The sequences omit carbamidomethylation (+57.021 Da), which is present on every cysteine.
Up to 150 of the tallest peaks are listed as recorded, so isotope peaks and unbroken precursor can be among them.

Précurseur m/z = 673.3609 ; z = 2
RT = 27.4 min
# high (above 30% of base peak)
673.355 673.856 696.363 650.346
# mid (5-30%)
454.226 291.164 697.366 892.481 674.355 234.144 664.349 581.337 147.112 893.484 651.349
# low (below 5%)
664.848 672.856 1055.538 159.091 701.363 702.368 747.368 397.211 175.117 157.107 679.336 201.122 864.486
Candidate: RPLVDDPVYGSK
Conf.: very strong
Modified residues: none
Elemental formula: C60H96N16O19
Calculated mass: 1344.7038 Da
Precursor error: +2.6 ppm
Matched intensity: 96%
Bonds covered: 7 of 11
Observed mass: 1344.707 Da
Stretches of unproven order: R1-D5
Identified fragments: 147.112: y1+; 234.144: y2+; 291.164: y3+; 397.211: b7++; 454.226: y4+; 581.337: b5+; 650.346: y6+; 651.349: y6+ isotope; 664.349: prec-H2O++; 664.848: prec-H2O++ isotope; 673.355: prec++; 673.856: prec++ isotope; 674.355: prec++ 2nd isotope; 679.336: b6-NH3+; 696.363: b6+; 697.366: b6+ isotope; 747.368: y7-H2O+; 864.486: a8+; 892.481: b8+; 893.484: b8+ isotope; 1055.538: b9+

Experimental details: Sample conditions: organism: Homo sapiens; material: dental calculus (archaeological); extract: SP3 protein extraction, trypsin digest. Proteins were digested with trypsin. These spectra were measured on Q Exactive.